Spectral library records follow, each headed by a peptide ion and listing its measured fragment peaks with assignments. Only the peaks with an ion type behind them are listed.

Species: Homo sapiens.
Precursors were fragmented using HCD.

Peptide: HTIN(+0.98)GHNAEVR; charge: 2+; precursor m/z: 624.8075
102.055|3 = immonium E
110.071|100 = immonium H
175.119|20 = y1
195.087|13 = internal GH
211.119|8 = a2
239.114|37 = b2
274.187|20 = y2
363.184|2 = y6++
449.214|9 = y8++
467.222|3 = b4
474.268|2 = y4
556.278|7 = y10++
588.307|3 = y5
615.802|27 = precursor-H2O++
782.390|31 = y7
897.416|24 = y8
1010.501|31 = y9
1111.542|14 = y10
ID confidence: 99%